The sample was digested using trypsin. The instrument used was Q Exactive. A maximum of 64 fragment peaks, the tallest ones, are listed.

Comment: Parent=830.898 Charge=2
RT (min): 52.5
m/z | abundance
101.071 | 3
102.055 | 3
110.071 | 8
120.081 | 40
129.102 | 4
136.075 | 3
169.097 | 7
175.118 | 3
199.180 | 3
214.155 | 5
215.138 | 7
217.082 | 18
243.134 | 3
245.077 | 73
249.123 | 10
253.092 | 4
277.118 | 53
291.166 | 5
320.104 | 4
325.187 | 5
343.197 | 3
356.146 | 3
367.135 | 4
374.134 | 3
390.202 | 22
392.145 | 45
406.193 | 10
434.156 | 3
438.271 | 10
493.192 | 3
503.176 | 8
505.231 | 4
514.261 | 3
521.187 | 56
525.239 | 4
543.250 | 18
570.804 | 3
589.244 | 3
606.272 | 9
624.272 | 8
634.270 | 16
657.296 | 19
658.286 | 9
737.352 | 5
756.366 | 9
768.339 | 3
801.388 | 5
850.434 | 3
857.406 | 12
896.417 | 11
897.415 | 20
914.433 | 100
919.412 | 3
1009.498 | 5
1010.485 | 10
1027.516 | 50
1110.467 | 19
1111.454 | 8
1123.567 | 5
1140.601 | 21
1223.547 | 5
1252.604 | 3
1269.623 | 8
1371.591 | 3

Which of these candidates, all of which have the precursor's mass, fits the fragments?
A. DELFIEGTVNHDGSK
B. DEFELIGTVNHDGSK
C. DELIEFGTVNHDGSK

Option B, DEFELIGTVNHDGSK. Looking at matched b and y ions, we get 9 for A, 15 for B and 8 for C.

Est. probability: 0.99
Matched peaks:
y9	914.433
b2	245.077
b4	521.187
internal EF	277.118
y10	1027.516
b3	392.145
F immonium	120.081
internal FEL	390.202
y11	1140.601
y6	657.296
y5	543.250
a2	217.082
b5	634.270
y8	857.406
y9-18	896.417
y10-17	1010.485
y4	406.193
internal EF-28	249.123
y7	756.366
a5	606.272
H immonium	110.071
b4-18	503.176
internal EL-28	215.138
y3	291.166
y10-18	1009.498
y11-17	1123.567
y1-18	129.102
internal HD	253.092
y5-18	525.239
internal NHD	367.135
E immonium	102.055
a4	493.192
y12-17	1252.604
y11^2	570.804
y10^2	514.261
internal EL	243.134
b3-18	374.134